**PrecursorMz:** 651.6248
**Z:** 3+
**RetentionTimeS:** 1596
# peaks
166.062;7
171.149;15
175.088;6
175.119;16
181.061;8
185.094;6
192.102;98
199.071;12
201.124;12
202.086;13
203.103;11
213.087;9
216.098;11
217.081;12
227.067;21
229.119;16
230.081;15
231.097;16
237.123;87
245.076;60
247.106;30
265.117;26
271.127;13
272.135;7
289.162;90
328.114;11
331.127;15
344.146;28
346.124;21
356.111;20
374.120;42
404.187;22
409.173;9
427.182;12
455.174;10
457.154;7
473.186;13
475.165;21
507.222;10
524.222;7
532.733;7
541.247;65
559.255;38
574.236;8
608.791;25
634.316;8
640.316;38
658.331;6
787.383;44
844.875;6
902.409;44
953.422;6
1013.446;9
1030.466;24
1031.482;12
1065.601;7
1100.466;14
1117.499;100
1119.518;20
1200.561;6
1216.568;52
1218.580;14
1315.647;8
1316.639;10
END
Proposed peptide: YTEDEVVSQDFVHDNR - almost certain, 99%
Mods: none
Intensity explained: 78%
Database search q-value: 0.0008
Observed mass: 1951.853 Da
Termini: one end was not made by the enzyme
Order taken from the database: Y1-T2, E3-E5
Annotation: 1117.499: y9; 289.162: y2; 237.123: a2; 541.247: y4; 245.076: int. ED; 1216.568: y10; 787.383: y6; 902.409: y7; 374.120: int. EDE; 559.255: y9^2; 640.316: y5; 247.106: b2-H2O; 344.146: int. DEV; 265.117: b2; 608.791: y10^2; 1030.466: y8; 404.187: y3; 475.165: int. TEDE; 227.067: int. ED-H2O; 346.124: int. TED; 356.111: int. EDE-H2O; 231.097: int. TE; 175.119: y1; 229.119: int. EV; 331.127: int. SQD; 1100.466: y9-NH3; 473.186: int. EDEV; 271.127: y4^2; 201.124: int. EV-CO; 217.081: int. ED-CO; 216.098: int. SQ; 203.103: int. TE-CO; 328.114: int. TED-H2O; 507.222: y8-NH3^2; 1316.639: y11 M+1; 1013.446: y8-NH3; 213.087: int. TE-H2O; 1315.647: y11; 272.135: y2-NH3; 524.222: y4-NH3; 844.875: y14^2

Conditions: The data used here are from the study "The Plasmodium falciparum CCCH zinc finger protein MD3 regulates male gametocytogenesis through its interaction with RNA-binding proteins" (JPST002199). Protein digestion was performed with trypsin. Fragmentation was carried out by HCD.